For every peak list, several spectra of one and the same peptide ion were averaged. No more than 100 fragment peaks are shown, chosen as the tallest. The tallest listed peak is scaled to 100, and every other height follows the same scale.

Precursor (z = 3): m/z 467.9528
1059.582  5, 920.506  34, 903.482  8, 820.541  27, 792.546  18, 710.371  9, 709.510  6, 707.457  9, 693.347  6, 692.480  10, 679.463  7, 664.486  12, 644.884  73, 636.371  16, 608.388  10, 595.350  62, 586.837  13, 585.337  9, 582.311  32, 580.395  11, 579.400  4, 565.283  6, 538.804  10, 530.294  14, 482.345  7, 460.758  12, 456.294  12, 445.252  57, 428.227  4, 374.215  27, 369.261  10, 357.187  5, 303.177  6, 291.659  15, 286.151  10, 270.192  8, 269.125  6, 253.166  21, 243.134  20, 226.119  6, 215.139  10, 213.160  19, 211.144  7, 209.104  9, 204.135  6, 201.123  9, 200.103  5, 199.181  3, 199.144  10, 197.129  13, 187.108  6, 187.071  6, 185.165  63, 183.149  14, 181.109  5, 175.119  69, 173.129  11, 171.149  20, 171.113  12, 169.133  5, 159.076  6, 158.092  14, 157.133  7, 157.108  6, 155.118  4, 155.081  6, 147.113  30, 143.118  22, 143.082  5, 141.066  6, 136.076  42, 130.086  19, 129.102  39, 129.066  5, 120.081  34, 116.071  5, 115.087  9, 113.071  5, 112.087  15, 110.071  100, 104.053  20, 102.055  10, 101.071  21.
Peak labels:
mz,ion
175.119,y1
303.177,y2
374.215,y3
445.252,y4
582.311,y5
291.659,y5^2+
710.371,y6
920.506,y8
460.758,y8^2+
538.804,y9^2+
595.350,y10^2+
644.884,y11^2+
213.160,b2
482.345,b4
579.400,b5
692.480,b6
820.541,b7
157.108,y1-18
158.092,y1-17
286.151,y2-17
357.187,y3-17
428.227,y4-17
565.283,y5-17
693.347,y6-17
903.482,y8-17
1059.582,y9-17
530.294,y9-17^2+
586.837,y10-17^2+
636.371,y11-17^2+
185.165,a2
664.486,a6
792.546,a7
115.087,internal AA-28
143.082,internal AA
181.109,internal HA-28
183.149,internal PL-28
200.103,internal AQ
209.104,internal HA
211.144,internal PL
270.192,internal IR
369.261,internal VIR
101.071,imm Q
110.071,imm H
112.087,imm R-17
Sequence: IVIRPLQHAAQR (confidence 0.99)
PTMs: none
Calculated mass: 1400.8365 Da
Backbone bonds with an ion: 11 of 11
Taxon: Escherichia coli

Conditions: The sample was taken from Escherichia coli. Frag. method: HCD.